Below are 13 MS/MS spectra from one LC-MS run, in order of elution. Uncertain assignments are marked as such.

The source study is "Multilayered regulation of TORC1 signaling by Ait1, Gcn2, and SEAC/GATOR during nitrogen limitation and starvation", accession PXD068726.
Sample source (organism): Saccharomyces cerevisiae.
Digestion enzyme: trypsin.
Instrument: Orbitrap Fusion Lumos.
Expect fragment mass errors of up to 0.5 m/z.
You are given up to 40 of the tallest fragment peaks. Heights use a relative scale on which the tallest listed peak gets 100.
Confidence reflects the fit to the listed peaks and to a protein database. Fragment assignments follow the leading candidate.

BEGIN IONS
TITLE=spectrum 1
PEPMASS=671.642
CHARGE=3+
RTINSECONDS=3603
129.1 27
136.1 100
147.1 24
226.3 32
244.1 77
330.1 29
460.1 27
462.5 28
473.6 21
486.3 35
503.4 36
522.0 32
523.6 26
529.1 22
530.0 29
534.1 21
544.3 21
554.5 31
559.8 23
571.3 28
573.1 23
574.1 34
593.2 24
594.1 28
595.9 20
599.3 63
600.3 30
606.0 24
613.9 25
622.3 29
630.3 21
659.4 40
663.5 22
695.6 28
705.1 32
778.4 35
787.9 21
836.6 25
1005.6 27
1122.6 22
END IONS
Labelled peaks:
- 129.1: a1 or y1-H2O
- 136.1: immonium Y
- 147.1: y1
- 244.1: y2
- 460.1: b8-H2O(2+) or b8-NH3(2+)
- 486.3: b4
- 503.4: b9-H2O(2+)
- 571.3: a5
- 599.3: b5
- 600.3: b5 isotope
- 1122.6: b10
Likeliest peptide: RNTNIYSSSVSS(ph)PKS(ph)PK as its M+1 isotope
Conf.: about even, 55%
Competing matches: RNTNIYSSSVS(ph)SPKS(ph)PK as its M+1 isotope (less likely, 10%); RNTNIYSSS(ph)VSSPKS(ph)PK as its M+1 isotope (less likely, 5%); RNTNIYS(ph)SSVSSPKS(ph)PK as its M+1 isotope (less likely, 5%)
Positional isomers that this scan does not fully resolve.

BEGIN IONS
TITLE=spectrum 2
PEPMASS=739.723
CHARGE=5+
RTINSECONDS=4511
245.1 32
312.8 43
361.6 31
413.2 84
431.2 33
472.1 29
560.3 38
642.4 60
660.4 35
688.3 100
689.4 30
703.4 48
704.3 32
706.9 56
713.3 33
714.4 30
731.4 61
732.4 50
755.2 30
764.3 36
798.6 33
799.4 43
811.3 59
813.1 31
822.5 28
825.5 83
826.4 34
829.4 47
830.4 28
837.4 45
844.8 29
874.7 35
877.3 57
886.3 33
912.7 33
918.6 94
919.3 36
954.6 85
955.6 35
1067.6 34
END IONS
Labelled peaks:
- 413.2: y3-H2O or y6(2+)
- 431.2: y3
- 472.1: b8(2+)
- 560.3: y4
- 660.4: b6-H3PO4
- 688.3: y5
- 689.4: y5 isotope
- 731.4: b7-H3PO4
- 811.3: b7-H2O
- 825.5: y6
- 826.4: y6 isotope
- 829.4: b7
- 830.4: b7 isotope
- 837.4: y20(3+)
- 918.6: y22(3+)
- 954.6: y15(2+)
- 1067.6: y8
Likeliest peptide: RVFS(ph)TSAIDEDNENEHQDDTEDQ(deam)IHKEQQR
Conf.: more likely than not, 80%

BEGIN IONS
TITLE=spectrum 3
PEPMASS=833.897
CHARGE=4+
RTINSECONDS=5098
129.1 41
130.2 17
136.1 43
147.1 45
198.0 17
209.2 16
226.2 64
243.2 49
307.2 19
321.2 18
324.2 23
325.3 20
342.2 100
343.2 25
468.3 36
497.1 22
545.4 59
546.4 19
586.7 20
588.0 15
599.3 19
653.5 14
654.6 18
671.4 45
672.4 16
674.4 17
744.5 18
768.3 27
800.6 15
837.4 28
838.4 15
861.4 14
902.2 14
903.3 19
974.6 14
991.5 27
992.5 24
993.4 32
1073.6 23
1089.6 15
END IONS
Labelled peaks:
- 129.1: y1-H2O
- 147.1: y1
- 226.2: b2-NH3
- 243.2: b2
- 324.2: b3-H2O
- 342.2: b3
- 468.3: y8(2+)
- 545.4: y10(2+)
- 586.7: y11-H3PO4(2+) or b17-H2O(3+)
- 599.3: b11(2+)
- 653.5: y6-H2O
- 671.4: y6
- 672.4: y6 isotope
- 837.4: y8-H3PO4
- 838.4: y7
- 902.2: y18-H3PO4(2+)
- 974.6: b19(2+)
- 992.5: y9
- 1089.6: y10
Likeliest peptide: NKVPQISTNQSHPSAVSTANT(ph)PGPS(ph)PNEALK as its M+1 isotope
Conf.: about even, 50%
Competing matches: NKVPQISTNQSHPS(ph)AVSTANTPGPS(ph)PNEALK as its M+1 isotope (less likely, 10%); NKVPQISTNQSHPSAVS(ph)TANTPGPS(ph)PNEALK as its M+1 isotope (less likely, 10%); NKVPQIS(ph)TNQSHPSAVSTANTPGPS(ph)PNEALK as its M+1 isotope (less likely, 5%)
Positional isomers that this scan does not fully resolve.

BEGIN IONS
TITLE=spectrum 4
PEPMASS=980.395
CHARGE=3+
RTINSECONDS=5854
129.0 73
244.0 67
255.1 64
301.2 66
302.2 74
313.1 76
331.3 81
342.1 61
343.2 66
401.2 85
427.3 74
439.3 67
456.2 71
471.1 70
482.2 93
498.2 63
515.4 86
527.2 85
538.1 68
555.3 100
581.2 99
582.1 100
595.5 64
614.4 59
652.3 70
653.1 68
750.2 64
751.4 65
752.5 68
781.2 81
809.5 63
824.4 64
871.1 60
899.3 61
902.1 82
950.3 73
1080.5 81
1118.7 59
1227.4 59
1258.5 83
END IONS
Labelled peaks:
- 331.3: y3
- 498.2: y4
- 614.4: y10(2+)
- 652.3: y6-H3PO4
- 750.2: y6
- 781.2: y22(3+) or y7-H3PO4
- 950.3: y17(2+)
- 1080.5: y9
- 1227.4: y10
- 1258.5: y11-H3PO4
Likeliest peptide: TSQS(ph)NVGDAVGNADSVEFNSEHDS(ph)PSK as its M+1 isotope
Conf.: less likely, 35%
Competing matches: TS(ph)QSNVGDAVGNADSVEFNSEHDS(ph)PSK as its M+1 isotope (less likely, 30%); T(ph)SQSNVGDAVGNADSVEFNSEHDS(ph)PSK as its M+1 isotope (less likely, 10%)
Positional isomers that this scan does not fully resolve.

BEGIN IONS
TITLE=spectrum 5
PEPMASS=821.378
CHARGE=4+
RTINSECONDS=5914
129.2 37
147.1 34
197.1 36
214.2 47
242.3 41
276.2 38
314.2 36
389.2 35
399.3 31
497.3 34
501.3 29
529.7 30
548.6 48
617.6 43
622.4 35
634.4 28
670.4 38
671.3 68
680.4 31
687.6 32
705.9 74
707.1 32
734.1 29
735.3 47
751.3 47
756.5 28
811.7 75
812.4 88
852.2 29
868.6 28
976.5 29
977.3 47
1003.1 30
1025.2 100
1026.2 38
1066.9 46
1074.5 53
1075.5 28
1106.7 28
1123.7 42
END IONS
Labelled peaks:
- 129.2: y1-H2O
- 147.1: y1
- 214.2: a2
- 242.3: b2
- 276.2: y2
- 389.2: y3
- 617.6: y5
- 622.4: y16(3+)
- 670.4: b7-H3PO4 or y11(2+)
- 705.9: y12(2+)
- 811.7: y14(2+)
- 868.6: y15(2+)
- 976.5: y17(2+)
- 1003.1: b27(3+)
- 1025.2: y18(2+)
- 1074.5: y9
- 1075.5: y9 isotope
- 1106.7: y19-H2O(2+)
- 1123.7: y20-H3PO4(2+)
Likeliest peptide: QLGNTS(ph)SVANT(ph)PSEIPDAHKAEQEDIIEK as its M+1 isotope
Conf.: about even, 40%
Competing matches: QLGNTSS(ph)VANT(ph)PSEIPDAHKAEQEDIIEK as its M+1 isotope (less likely, 30%); QLGNTS(ph)S(ph)VANTPSEIPDAHKAEQEDIIEK as its M+1 isotope (less likely, 15%); QLGNT(ph)SSVANT(ph)PSEIPDAHKAEQEDIIEK as its M+1 isotope (less likely, 5%)
Positional isomers that this scan does not fully resolve.

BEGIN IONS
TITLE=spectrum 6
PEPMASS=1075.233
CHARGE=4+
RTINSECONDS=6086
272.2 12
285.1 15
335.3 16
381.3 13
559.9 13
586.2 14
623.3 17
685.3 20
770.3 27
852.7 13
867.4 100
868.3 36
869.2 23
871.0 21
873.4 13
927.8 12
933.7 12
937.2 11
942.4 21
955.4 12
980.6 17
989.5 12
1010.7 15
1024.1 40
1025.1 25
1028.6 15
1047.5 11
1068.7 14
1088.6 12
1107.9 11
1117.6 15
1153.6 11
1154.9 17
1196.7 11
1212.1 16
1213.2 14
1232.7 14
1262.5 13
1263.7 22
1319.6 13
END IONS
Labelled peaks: none made
Likeliest peptide: unassigned

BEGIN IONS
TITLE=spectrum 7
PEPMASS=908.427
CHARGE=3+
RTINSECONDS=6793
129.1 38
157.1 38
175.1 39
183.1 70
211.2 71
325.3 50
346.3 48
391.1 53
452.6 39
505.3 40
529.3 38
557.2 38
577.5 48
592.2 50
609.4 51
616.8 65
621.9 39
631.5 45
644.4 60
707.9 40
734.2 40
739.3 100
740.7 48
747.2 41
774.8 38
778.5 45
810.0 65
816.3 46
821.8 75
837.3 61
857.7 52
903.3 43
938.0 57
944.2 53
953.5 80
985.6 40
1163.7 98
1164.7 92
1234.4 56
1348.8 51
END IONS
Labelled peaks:
- 129.1: a1
- 157.1: y1-H2O
- 175.1: y1
- 346.3: y3
- 452.6: b9(2+)
- 529.3: y5-H3PO4
- 557.2: b5
- 631.5: y11(2+)
- 739.3: y7-H3PO4
- 816.3: b8
- 837.3: y7
- 903.3: b9
- 1163.7: y11-H3PO4
- 1234.4: b12
- 1348.8: b13
Likeliest peptide: RNDGNTSASDTDNIPLLTPINS(ph)GNR as its M+1 isotope
Conf.: almost certain, 98%

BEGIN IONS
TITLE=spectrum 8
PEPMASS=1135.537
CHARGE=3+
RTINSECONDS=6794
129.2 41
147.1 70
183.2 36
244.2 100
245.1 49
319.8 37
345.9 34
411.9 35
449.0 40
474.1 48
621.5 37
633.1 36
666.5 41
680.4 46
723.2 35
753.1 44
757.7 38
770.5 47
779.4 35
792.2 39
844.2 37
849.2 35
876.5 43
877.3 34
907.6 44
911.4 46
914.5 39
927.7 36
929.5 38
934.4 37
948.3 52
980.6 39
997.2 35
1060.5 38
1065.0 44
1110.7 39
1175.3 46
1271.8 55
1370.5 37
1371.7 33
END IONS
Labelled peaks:
- 129.2: y1-H2O
- 147.1: y1
- 244.2: y2
- 779.4: y7
- 876.5: y8
- 929.5: b9
- 1060.5: y10-H3PO4
- 1370.5: b13
- 1371.7: b13 isotope
Likeliest peptide: HSDNTTATTINDVPPPIDVGEATT(ph)PTM(ox)TSVPK as its M+1 isotope
Conf.: about even, 60%
Competing matches: HSDNTTATTINDVPPPIDVGEAT(ph)TPTM(ox)TSVPK as its M+1 isotope (less likely, 20%); HSDNTTATTINDVPPPIDVGEATTPTM(ox)TS(ph)VPK as its M+1 isotope (less likely, 5%)
Positional isomers that this scan does not fully resolve.

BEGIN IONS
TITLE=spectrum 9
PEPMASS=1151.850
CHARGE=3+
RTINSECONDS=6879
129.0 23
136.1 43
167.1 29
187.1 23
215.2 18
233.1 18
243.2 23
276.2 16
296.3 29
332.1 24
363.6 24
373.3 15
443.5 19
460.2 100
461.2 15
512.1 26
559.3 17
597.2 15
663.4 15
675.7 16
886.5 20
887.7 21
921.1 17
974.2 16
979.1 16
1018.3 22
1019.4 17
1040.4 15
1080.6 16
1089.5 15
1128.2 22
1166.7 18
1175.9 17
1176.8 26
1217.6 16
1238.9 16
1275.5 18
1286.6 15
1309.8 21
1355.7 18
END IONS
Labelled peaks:
- 129.0: y1-H2O
- 136.1: immonium Y
- 233.1: a2
- 276.2: y2
- 460.2: y4
- 461.2: y4 isotope
- 559.3: y11(2+)
- 1018.3: y10
- 1019.4: y10 isotope
- 1175.9: y21(2+)
- 1217.6: b21-H3PO4(2+) or y22-H2O(2+)
- 1275.5: y23(2+)
- 1286.6: b12-H3PO4
- 1309.8: b22(2+) or y24-H3PO4(2+)
Likeliest peptide: EMEYALS(ph)PTPQGNDYQQFRVPSTTGDPSEK as its M+1 isotope
Conf.: about even, 50%
Competing matches: EMEYALSPT(ph)PQGNDYQQFRVPSTTGDPSEK as its M+1 isotope (less likely, 10%); EMEY(ph)ALSPTPQGNDYQQFRVPSTTGDPSEK as its M+1 isotope (less likely, 10%)
Positional isomers that this scan does not fully resolve.

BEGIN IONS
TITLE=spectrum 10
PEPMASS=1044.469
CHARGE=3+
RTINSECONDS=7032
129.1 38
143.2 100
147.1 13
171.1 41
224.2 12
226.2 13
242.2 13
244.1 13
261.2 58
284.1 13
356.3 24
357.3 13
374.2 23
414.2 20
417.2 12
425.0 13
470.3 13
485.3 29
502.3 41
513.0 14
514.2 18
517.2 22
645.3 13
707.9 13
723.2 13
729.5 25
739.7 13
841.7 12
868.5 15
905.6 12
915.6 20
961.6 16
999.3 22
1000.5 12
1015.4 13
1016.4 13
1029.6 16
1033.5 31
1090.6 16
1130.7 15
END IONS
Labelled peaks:
- 129.1: y1-H2O
- 143.2: a2
- 147.1: y1
- 171.1: b2
- 244.1: y2-NH3
- 261.2: y2
- 356.3: y3-H2O
- 374.2: y3
- 485.3: y4-NH3
- 502.3: y4
- 729.5: y6
- 915.6: y8
- 1029.6: y9
- 1130.7: y10
Likeliest peptide: AVEN(deam)GDDIKLFES(ph)DEEETNGENIQINK
Conf.: about even, 55%
Competing matches: AVENGDDIKLFES(ph)DEEETNGENIQINK as its M+1 isotope (less likely, 30%)
Deamidation and a 13C precursor both add about 1 Da.

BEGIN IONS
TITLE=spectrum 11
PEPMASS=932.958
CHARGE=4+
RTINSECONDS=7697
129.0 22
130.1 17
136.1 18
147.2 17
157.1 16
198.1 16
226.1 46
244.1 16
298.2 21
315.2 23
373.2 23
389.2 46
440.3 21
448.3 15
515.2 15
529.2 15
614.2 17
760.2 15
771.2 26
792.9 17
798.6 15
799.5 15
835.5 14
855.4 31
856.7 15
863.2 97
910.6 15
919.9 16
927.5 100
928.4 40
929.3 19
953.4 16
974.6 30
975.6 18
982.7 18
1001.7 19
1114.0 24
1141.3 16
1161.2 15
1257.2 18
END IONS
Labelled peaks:
- 129.0: y1-H2O
- 136.1: immonium Y
- 147.2: y1
- 529.2: b5-H2O
- 771.2: y16(2+)
- 798.6: y23(3+)
- 863.2: y18(2+)
- 910.6: y19-H2O(2+) or y10-NH3
- 919.9: y19(2+)
- 927.5: y10
- 953.4: b18-H3PO4(2+)
- 1114.0: y22(2+)
Likeliest peptide: DSTNEFVGSPSLTS(ph)PQYIPSPLSSTKPPGSVNSAAK as its M+1 isotope
Conf.: less likely, 25%
Competing matches: DSTNEFVGS(ph)PSLTSPQYIPSPLSSTKPPGSVNSAAK as its M+1 isotope (less likely, 10%); DSTNEFVGSPS(ph)LTSPQYIPSPLSSTKPPGSVNSAAK as its M+1 isotope (less likely, 5%)
Positional isomers that this scan does not fully resolve.

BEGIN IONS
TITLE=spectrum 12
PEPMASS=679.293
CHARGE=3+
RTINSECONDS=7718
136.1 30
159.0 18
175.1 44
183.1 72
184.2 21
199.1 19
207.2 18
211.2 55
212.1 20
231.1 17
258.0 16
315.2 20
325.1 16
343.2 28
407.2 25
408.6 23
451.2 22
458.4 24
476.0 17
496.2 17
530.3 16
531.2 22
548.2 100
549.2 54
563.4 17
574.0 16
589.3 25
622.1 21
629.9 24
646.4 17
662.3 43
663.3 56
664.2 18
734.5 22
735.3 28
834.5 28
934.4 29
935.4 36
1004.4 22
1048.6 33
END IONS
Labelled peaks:
- 136.1: immonium Y
- 175.1: y1
- 207.2: a2
- 451.2: y3
- 530.3: y4-H2O
- 531.2: y4-NH3
- 548.2: y4
- 574.0: b11(2+) or b5
- 589.3: b6-H3PO4
- 646.4: parent-H3PO4(3+)
- 662.3: y5
- 735.3: b14-H2O(2+)
- 1004.4: y8
Likeliest peptide: AYS(ph)GDISAADDNLNPFER as its M+1 isotope
Conf.: more likely than not, 65%
Competing matches: AY(ph)SGDISAADDNLNPFER as its M+1 isotope (less likely, 20%); AYSGDIS(ph)AADDNLNPFER as its M+1 isotope (less likely, 5%)
Positional isomers that this scan does not fully resolve.

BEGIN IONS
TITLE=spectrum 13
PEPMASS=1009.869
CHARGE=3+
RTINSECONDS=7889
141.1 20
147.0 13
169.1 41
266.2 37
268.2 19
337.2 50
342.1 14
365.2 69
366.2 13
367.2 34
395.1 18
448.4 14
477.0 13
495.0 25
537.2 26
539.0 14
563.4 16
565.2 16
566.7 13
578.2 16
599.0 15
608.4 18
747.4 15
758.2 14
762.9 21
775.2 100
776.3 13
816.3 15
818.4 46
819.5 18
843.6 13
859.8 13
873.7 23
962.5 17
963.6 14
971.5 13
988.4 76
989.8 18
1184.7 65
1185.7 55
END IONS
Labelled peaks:
- 141.1: a2
- 147.0: y1
- 169.1: b2
- 266.2: b3
- 337.2: a4
- 365.2: b4
- 366.2: b4 isotope
- 495.0: y9(2+)
- 537.2: b6
- 578.2: y5
- 608.4: b7
- 775.2: y15(2+)
- 818.4: b9
- 819.5: b9 isotope
- 971.5: y9-NH3 or b21-H3PO4(2+)
- 988.4: y9
- 1184.7: y11 or b13-H3PO4
Likeliest peptide: APPVTAAPLPSVT(ph)PVPPAVPVPQANTSNEK as its M+1 isotope
Conf.: more likely than not, 75%
Competing matches: APPVTAAPLPS(ph)VTPVPPAVPVPQANTSNEK as its M+1 isotope (less likely, 15%)
Positional isomers that this scan does not fully resolve.